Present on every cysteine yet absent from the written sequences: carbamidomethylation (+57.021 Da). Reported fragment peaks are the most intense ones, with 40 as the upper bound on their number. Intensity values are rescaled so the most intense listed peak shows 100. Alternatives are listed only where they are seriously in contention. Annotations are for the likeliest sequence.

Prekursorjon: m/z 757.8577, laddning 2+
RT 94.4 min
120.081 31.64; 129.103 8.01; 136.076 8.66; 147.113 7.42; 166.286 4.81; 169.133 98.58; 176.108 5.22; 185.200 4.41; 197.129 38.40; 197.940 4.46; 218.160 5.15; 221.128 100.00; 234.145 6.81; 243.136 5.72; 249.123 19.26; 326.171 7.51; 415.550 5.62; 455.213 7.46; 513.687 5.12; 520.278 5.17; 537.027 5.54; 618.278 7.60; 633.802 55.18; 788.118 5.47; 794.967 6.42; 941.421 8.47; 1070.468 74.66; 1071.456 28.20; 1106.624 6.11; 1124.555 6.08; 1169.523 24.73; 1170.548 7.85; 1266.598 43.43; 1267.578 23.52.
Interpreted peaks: y1+ +K (147.113) | y4+ +EML (520.278) | y7+ +EYE (941.421) | y8+ +E (1070.468) | y9+ +V (1169.523) | y10+ +P (1266.598) | y10++ (633.802) | b2+ +TF (249.123) | y1-H2O+ (129.103) | a2+ (221.128) | internal PV-CO (169.133) | internal PV (197.129) | internal PVE (326.171) | internal PVEE (455.213) | internal PVEEY (618.278) | imm(F) (120.081) | imm(Y) (136.076)
Proposed sequence: TFPVEEYEEMLK
P(correct): 0.99
Not ruled out: n/a
Monoisotopic mass: 1513.7010 Da; Precursor error: -0.1 ppm; Observed mass: 1513.701 Da; Stretches of unproven order: T1-F2, E6-E8, E9-L11

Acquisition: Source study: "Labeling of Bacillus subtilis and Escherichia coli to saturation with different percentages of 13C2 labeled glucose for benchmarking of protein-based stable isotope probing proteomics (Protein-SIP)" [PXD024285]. Organisms in this study: Escherichia coli and Bacillus subtilis subsp. subtilis 6051-HGW. Experimental condition: strain: ATCC 6051; material: cells; medium: Bacillus minimal medium with glucose; treatment: glucose-2-13C labeling; dose: 0% 13C2 glucose (natural abundance). Enzyme: trypsin. Mass spectrometer: Q Exactive Plus. Fragmentation method: HCD.